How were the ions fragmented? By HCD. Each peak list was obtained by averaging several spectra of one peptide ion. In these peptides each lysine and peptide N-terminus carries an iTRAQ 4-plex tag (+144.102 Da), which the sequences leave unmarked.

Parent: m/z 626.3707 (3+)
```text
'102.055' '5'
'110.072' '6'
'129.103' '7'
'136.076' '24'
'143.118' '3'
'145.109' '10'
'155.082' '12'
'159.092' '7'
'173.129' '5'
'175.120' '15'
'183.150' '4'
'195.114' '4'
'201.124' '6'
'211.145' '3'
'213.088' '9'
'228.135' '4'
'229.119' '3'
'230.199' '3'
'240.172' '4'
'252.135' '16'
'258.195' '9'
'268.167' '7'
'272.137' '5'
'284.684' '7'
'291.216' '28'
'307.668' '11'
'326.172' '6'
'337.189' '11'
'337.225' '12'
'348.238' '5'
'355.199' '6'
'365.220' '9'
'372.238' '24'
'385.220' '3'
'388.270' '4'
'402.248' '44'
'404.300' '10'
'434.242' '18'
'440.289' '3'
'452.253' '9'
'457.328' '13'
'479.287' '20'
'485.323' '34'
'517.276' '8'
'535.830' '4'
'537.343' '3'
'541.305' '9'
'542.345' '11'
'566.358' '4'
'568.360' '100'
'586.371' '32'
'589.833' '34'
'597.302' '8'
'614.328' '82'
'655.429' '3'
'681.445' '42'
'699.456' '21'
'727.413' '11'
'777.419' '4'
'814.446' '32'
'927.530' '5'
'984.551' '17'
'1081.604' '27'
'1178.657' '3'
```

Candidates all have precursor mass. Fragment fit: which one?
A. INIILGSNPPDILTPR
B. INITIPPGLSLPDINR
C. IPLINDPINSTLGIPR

B, sequence INITIPPGLSLPDINR.

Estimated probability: 99%
Fragment matches:
y1 +R 175.120
y3 +IN 402.248
y4 +D 517.276
y5 +P 614.328
y5^2+ 307.668
y6 +L 727.413
y7 +S 814.446
y8 +L 927.530
y9 +G 984.551
y10 +P 1081.604
y10^2+ 541.305
y11 +P 1178.657
y11^2+ 589.833
b1 +I 258.195
b2 +N 372.238
b3 +I 485.323
b4 +T 586.371
b5 +I 699.456
y2-NH3 272.137
y3-NH3 385.220
y5-NH3 597.302
b4-H2O 568.360
b5-H2O 681.445
a1 230.199
a3 457.328
internal PG 155.082
internal LS-CO 173.129
internal IP-CO 183.150
internal PP 195.114
internal LS 201.124
internal IP 211.145
internal PD 213.088
internal NI 228.135
internal DI 229.119
internal PPG 252.135
internal PGL 268.167
internal LPD 326.172
internal PGLS 355.199
internal IPPG 365.220
internal PPGLS 452.253
whole tag 145.109